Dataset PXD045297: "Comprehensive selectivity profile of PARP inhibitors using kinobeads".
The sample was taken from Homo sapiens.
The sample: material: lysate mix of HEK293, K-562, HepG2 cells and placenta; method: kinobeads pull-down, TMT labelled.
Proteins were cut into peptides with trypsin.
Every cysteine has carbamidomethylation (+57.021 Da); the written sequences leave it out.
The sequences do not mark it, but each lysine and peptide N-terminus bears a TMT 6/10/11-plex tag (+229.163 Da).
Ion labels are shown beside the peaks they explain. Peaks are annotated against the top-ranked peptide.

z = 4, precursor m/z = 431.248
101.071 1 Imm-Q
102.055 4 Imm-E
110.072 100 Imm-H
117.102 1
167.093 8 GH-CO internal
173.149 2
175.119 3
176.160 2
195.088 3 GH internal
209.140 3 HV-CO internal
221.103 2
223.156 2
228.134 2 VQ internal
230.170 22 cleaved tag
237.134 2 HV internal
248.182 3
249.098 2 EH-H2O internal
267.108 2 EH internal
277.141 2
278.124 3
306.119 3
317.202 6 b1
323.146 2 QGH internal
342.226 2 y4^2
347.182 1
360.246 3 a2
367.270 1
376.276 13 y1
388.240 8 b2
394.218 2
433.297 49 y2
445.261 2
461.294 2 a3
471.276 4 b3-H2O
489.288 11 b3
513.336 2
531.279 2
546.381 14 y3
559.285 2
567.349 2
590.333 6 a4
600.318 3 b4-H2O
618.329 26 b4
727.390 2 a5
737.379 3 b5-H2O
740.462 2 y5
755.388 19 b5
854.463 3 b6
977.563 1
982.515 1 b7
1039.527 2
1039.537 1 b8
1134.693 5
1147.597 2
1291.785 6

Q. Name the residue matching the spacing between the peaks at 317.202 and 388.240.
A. The peaks are 71.038 apart, matching alanine (A) with residue mass 71.037.

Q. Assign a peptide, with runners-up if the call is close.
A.
1. SATEHVQGHLGK | 0.99

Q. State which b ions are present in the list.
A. b1, b2, b3, b4, b5, b6, b7 and b8.